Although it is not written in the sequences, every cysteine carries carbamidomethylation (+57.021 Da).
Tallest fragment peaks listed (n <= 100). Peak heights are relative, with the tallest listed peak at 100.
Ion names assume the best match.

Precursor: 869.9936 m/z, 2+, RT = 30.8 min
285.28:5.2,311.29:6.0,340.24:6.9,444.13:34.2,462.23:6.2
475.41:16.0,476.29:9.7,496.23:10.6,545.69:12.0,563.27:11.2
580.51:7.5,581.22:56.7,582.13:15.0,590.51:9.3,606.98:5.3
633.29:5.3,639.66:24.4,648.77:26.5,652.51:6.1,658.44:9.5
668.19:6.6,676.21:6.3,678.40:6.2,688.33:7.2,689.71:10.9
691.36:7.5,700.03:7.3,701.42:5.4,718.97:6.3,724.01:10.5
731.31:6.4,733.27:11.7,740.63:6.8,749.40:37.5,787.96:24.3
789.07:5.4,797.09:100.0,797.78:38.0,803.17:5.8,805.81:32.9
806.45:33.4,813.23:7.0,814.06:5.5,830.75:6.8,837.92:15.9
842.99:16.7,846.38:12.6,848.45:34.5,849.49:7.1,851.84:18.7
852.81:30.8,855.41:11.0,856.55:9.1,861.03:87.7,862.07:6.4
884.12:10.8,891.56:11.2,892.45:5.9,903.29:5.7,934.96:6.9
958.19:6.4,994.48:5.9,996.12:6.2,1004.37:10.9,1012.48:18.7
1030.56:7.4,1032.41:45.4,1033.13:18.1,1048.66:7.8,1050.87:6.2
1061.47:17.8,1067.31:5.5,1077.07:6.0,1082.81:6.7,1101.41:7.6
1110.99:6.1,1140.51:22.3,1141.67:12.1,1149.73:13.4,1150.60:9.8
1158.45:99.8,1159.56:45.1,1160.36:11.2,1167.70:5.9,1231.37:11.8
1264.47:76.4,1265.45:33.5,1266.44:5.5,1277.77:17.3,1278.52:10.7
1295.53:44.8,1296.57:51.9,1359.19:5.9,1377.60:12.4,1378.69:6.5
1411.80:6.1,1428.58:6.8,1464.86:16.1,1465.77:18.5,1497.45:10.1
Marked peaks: 444.13 (b4); 475.41 (y4); 563.27 (b5-H2O); 581.22 (b5); 582.13 (b5 isotope); 678.40 (b6); 691.36 (y6); 749.40 (y14++); 797.09 (b15++); 848.45 (b8); 849.49 (b8 isotope); 861.03 (prec-H2O++); 891.56 (y8); 892.45 (y8 isotope); 1004.37 (y9); 1030.56 (b10-H2O); 1061.47 (y10); 1140.51 (y11-H2O); 1141.67 (y11-H2O isotope); 1149.73 (b11); 1150.60 (b11 isotope); 1158.45 (y11); 1159.56 (y11 isotope); 1264.47 (b12); 1265.45 (b12 isotope); 1278.52 (y12-NH3); 1295.53 (y12); 1377.60 (b13); 1378.69 (b13 isotope); 1464.86 (b14); 1497.45 (y14)
Possible sequences:
* IKSDHPGISITDLSKK, 0.99
PTMs: none; Error: +5.8 ppm; Cleavages seen: 12 of 15; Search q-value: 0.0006; Organism: Homo sapiens; Measured neutral mass: 1737.973 Da; Residues the ladder does not order: I1-K2, S3-D4, S9-I10

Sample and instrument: The sample material stems from Homo sapiens. Experimental condition: material: cultured cells; health: colorectal cancer; mixed cell lines: SW480 (non-metastatic) and SW620 (metastatic). The digesting enzyme was trypsin. MS instrument: LTQ Orbitrap Velos. MS2 resolution: low (0.5 m/z tolerance).